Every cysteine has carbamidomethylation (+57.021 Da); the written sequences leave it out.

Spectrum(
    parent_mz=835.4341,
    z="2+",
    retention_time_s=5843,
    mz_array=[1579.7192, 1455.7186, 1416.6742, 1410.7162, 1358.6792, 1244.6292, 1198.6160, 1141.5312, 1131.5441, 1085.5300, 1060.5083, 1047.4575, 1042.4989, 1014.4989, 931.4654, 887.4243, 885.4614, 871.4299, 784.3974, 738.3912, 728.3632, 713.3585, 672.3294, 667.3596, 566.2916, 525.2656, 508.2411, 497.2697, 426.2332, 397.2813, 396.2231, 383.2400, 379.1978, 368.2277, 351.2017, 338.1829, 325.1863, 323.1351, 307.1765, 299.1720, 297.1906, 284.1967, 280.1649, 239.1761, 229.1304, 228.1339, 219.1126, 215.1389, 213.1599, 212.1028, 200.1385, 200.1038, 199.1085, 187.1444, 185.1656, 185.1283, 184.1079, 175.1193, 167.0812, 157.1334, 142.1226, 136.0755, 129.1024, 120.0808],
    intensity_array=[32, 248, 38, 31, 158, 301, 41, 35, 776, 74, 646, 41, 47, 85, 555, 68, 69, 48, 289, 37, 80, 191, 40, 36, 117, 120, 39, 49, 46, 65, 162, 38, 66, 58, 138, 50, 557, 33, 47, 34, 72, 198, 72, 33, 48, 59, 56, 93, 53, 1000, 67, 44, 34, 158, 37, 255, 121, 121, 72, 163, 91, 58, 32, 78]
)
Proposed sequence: ITPNLAEFAFS[Formyl]LYR (90%)
Molecular formula: C79H116N18O22
Monoisotopic mass: 1668.8512 Da
Mass error: +1.5 ppm
Share of listed intensity explained: 80%
Cleavages seen: 11 of 13
Organism: Homo sapiens
Neutral mass: 1668.854 Da
Fragment annotation: 120.0808 [Imm-F], 136.0755 [Imm-Y], 157.1334 [LA-28 internal], 175.1193 [y1], 184.1079 [PN-28 internal], 185.1283 [LA internal], 187.1444 [a2], 199.1085 [TP internal], 200.1385 [NL-28 internal], 212.1028 [PN internal], 215.1389 [b2], 219.1126 [FA internal], 228.1339 [NL internal], 284.1967 [a3], 299.1720 [NLA internal], 325.1863 [PNL internal], 338.1829 [y2], 396.2231 [PNLA internal], 426.2332 [b4], 525.2656 [PNLAE internal], 566.2916 [y4], 672.3294 [PNLAEF internal], 713.3585 [y5], 728.3632 [y12^2], 784.3974 [y6], 931.4654 [y7], 1042.4989 [y8-18], 1060.5083 [y8], 1131.5441 [y9], 1244.6292 [y10], 1358.6792 [y11], 1455.7186 [y12]

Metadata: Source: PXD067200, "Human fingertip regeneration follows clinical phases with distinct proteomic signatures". Sample origin: Homo sapiens. Sample conditions: material: wound fluid; clinical group: fingertip amputation wound; treatment: silicone finger cap. Peptides were produced with trypsin as the protease. Acquisition instrument: Q Exactive HF.